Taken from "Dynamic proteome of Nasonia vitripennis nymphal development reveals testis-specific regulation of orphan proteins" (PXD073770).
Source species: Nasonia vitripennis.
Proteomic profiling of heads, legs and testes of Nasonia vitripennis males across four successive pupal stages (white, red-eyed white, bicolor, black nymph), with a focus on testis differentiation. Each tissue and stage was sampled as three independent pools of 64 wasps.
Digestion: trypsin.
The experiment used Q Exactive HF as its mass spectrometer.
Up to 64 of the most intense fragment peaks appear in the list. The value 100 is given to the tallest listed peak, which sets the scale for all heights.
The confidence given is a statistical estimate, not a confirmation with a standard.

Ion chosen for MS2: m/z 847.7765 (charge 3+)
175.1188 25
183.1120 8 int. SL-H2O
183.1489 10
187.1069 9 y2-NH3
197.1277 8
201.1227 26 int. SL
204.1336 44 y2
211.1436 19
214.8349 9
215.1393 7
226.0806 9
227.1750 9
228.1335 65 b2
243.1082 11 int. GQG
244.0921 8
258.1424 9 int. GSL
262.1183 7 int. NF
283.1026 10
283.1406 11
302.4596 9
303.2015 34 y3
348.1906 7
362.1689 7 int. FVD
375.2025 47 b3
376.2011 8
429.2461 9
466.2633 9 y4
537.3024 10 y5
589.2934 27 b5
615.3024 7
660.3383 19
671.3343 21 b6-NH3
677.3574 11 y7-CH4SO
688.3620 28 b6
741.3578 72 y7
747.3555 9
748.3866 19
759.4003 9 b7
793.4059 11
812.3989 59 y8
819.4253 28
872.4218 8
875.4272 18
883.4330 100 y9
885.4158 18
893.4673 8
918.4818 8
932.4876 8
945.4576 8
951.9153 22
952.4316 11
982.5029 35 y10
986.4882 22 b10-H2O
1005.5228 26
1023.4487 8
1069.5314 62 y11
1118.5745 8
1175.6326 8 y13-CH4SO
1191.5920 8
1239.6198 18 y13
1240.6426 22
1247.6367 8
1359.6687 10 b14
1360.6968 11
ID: LNFVDVATGSLGQGLSVAAGM[Oxidation]AYVGK - 99%
Modifications: oxidation on M21
Theoretical neutral mass: 2540.2945 Da
From protein: transketolase (100115215, A0A7M7G1J0)
Species: Nasonia vitripennis
Observed mass: 2540.308 Da